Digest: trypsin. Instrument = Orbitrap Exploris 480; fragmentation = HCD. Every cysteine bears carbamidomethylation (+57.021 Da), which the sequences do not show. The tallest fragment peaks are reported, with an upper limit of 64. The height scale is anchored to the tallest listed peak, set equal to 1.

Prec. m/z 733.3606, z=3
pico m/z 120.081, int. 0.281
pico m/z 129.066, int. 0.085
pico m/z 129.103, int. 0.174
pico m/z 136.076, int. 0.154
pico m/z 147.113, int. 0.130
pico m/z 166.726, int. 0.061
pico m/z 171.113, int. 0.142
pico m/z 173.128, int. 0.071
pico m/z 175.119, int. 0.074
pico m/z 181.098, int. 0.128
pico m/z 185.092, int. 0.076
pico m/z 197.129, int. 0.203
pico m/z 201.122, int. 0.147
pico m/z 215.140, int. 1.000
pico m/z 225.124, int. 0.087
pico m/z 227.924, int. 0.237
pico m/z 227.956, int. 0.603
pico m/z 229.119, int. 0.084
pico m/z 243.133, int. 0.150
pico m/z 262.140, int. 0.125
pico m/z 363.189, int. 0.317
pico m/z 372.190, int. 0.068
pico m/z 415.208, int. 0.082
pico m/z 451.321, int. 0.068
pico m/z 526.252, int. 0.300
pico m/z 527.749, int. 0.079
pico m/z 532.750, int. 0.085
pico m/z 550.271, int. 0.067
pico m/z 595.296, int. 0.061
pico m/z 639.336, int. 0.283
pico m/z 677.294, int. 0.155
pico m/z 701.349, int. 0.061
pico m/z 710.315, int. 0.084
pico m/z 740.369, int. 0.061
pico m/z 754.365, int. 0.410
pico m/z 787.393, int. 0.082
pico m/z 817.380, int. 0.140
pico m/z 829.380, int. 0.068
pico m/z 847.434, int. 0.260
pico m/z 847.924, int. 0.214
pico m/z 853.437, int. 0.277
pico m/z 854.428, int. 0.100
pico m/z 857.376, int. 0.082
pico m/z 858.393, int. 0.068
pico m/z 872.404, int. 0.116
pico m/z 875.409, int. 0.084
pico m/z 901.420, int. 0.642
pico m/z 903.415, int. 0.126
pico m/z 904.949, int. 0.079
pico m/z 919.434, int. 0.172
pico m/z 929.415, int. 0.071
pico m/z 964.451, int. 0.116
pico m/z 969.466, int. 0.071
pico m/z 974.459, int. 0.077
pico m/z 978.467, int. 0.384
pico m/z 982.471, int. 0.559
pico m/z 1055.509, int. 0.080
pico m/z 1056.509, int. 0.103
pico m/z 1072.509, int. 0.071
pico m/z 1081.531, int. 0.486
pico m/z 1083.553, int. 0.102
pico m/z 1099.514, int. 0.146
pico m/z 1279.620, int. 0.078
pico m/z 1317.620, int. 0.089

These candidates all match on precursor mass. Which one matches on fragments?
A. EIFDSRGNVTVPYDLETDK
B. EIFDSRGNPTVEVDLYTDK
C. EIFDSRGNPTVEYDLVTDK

B
Compare the matched b and y ions: 9 for A, 15 for B and 12 for C.

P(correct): 99%
Assigned peaks: F immonium (120.081), y1-H2O (129.103), Y immonium (136.076), y1 (147.113), TV-CO internal (173.128), TV internal (201.122), a2 (215.140), b2-H2O (225.124), VE internal (229.119), b2 (243.133), y2 (262.140), y3 (363.189), b3-H2O (372.190), SRGN internal (415.208), y4 (526.252), b10-H2O++ (550.271), y5 (639.336), y6 (754.365), y15++ (847.434), y7 (853.437), b8-H2O (901.420), y16++ (904.949), b8 (919.434), y8-H2O (964.451), y17-H2O++ (969.466), y17++ (978.467), y8 (982.471), y9 (1081.531), b10-H2O (1099.514), y11 (1279.620)